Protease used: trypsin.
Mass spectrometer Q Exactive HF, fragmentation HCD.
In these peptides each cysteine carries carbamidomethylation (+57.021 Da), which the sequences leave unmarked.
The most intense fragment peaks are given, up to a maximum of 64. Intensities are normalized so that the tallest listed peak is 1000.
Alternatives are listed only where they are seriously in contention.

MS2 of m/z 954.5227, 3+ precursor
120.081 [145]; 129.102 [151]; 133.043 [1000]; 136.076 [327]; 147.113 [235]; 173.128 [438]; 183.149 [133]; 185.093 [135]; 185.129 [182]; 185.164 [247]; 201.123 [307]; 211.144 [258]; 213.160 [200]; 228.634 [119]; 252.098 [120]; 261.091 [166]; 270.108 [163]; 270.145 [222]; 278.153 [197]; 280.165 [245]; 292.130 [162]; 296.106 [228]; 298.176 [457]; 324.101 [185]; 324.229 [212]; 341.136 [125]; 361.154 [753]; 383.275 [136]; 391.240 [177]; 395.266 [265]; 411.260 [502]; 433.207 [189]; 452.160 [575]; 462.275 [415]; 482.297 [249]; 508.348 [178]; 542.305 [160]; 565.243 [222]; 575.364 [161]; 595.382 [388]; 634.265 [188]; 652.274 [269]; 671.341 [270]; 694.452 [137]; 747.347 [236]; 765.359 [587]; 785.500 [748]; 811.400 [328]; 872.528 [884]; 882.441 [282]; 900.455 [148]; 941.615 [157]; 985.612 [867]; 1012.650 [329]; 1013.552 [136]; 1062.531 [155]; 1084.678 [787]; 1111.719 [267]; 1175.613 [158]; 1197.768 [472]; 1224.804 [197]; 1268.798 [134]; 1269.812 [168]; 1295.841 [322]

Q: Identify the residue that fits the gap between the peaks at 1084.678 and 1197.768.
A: The peaks are 113.090 apart, matching leucine or isoleucine (L/I) with residue mass 113.084.

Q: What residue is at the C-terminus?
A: The residue is lysine (K).

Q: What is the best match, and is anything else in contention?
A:
* SLCYQLPSLLMEGTAIVISPLIALMK (0.99)

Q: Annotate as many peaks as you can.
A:
ion	m/z
imm C(cam)	133.043
y8	872.528
y9	985.612
y10	1084.678
b3	361.154
y7	785.500
b6	765.359
CYQ internal	452.160
LPSL internal	411.260
y11	1197.768
LPS internal	298.176
a2	173.128
y4	462.275
imm Y	136.076
b2	201.123
PSLLME internal	671.341
b5	652.274
PLIA internal	395.266
LP internal	211.144
IV-CO internal	185.164
LPS-H2O internal	280.165
b6-H2O	747.347
y1	147.113
CY-CO internal	296.106
LCYQ internal	565.243
PLI internal	324.229
IV internal	213.160
y2	278.153
b5-H2O	634.265
CY internal	324.101
AI internal	185.129
PLIAL internal	508.348
y3	391.240
y12 iso1	1269.812
ME internal	261.091
YQ internal	292.130
y5	575.364
PSLLM internal	542.305
b10	1175.613
b9	1062.531
y1-H2O	129.102
PS internal	185.093
y12	1268.798
LP-CO internal	183.149

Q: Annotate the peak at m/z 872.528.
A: The m/z 872.528 peak is y8, meaning the last 8 residues (SPLIALMK), charge 1+.

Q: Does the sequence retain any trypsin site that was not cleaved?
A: Zero missed sites.